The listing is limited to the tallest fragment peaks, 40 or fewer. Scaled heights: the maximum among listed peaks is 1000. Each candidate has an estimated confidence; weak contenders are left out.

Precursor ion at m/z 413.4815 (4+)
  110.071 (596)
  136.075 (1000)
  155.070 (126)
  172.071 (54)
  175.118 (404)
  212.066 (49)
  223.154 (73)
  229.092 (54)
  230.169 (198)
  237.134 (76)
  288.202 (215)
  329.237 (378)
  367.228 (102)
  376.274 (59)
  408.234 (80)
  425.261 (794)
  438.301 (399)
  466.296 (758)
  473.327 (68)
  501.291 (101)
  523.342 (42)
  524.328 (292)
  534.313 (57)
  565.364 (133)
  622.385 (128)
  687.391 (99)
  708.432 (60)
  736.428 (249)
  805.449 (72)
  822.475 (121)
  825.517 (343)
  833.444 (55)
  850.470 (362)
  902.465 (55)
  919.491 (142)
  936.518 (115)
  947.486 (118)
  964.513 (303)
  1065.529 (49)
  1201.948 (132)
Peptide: [+229.1629]-VHVGNNNYVHLR
Confidence in the match: 99%
Precursor mass error: +1.0 ppm
Bond coverage: 11 of 11
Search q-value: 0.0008
Source protein: Cystatin domain-containing protein (NEMVEDRAFT_v1g187943, A7SBS4)
Protein positions: 59-70
Protein's organism: Nematostella vectensis
Interpreted peaks: Imm-H = 110.071 | Imm-Y = 136.075 | int(GN) = 172.071 | y1 = 175.118 | int(NN) = 229.092 | tag ion = 230.169 | int(HV) = 237.134 | y2 = 288.202 | b1 = 329.237 | y3-NH3 = 408.234 | y3 = 425.261 | a2 = 438.301 | b2 = 466.296 | y4 = 524.328 | b3 = 565.364 | b4 = 622.385 | y5 = 687.391 | a5 = 708.432 | b5 = 736.428 | a6 = 822.475 | b6-NH3 = 833.444 | b6 = 850.470 | a7 = 936.518 | b7-NH3 = 947.486 | b7 = 964.513

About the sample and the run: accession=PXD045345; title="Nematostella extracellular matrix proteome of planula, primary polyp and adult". Taxonomy: Nematostella vectensis. Sample conditions: material: decellularized mesoglea (extracellular matrix). The protein sample was treated with trypsin for digestion. Note that the instrument was Q Exactive.